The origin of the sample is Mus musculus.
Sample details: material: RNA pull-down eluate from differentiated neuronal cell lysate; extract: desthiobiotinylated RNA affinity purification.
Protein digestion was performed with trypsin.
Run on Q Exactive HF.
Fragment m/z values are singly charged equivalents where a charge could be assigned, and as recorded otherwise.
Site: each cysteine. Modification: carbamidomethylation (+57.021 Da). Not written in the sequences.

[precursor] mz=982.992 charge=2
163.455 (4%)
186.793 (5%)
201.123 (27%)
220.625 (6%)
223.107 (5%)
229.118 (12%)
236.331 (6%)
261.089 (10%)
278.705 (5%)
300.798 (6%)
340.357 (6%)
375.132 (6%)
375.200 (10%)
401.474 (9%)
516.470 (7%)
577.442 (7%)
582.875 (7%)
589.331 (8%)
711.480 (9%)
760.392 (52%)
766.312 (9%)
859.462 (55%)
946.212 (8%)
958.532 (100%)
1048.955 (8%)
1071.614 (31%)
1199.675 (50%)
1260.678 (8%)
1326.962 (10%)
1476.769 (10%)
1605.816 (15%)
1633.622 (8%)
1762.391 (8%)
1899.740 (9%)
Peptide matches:
#1 DLMENYQIVVSNLAAER [almost certain]
Modifications: none | Formula: C84H137N23O29S | Protein match: Unconventional myosin-IXb (Myo9b, Q9QY06) | Taxon: Mus musculus | Measured neutral mass: 1963.969 Da | Residues the ladder does not order: D1-L2, N5-Y6, S11-A14, A15-R17
Fragment annotation: a(2) = 201.123, b(2) = 229.118, internal ME = 261.089, internal MEN = 375.132, y(3) = 375.200, y(7) = 760.392, b(6) = 766.312, y(8) = 859.462, y(9) = 958.532, y(10) = 1071.614, y(11) = 1199.675, y(13) = 1476.769, y(14) = 1605.816